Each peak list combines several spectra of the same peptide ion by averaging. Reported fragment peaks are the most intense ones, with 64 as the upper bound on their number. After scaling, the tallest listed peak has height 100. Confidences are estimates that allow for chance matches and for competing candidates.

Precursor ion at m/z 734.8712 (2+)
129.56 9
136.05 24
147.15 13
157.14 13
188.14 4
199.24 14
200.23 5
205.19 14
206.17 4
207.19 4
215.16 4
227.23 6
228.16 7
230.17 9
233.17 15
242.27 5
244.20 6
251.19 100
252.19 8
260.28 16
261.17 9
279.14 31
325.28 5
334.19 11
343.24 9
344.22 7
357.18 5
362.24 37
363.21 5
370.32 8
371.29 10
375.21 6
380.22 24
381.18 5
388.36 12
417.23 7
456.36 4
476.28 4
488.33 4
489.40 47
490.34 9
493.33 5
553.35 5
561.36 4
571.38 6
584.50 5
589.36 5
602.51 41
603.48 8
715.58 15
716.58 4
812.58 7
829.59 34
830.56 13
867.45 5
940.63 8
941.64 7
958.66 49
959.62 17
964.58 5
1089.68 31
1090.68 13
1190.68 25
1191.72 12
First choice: DYTMENILTQLK, 99%
Peak annotations:
imm. Y: 136.05
y1: 147.15
y2-H2O: 242.27
a2: 251.19
y2: 260.28
b2: 279.14
b3-H2O: 362.24
y3-H2O: 370.32
y3-NH3: 371.29
b3: 380.22
b3 isotope: 381.18
y3: 388.36
y4: 489.40
y4 isotope: 490.34
b4-H2O: 493.33
y5-H2O: 584.50
y5: 602.51
y5 isotope: 603.48
y6: 715.58
y6 isotope: 716.58
y7-NH3: 812.58
y7: 829.59
y7 isotope: 830.56
b7: 867.45
y8-H2O: 940.63
y8: 958.66
y8 isotope: 959.62
y9: 1089.68
y9 isotope: 1090.68
y10: 1190.68
y10 isotope: 1191.72

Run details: The sample derives from Zea mays. Peptide fragmentation: HCD. Fragment tolerance: 0.5 m/z.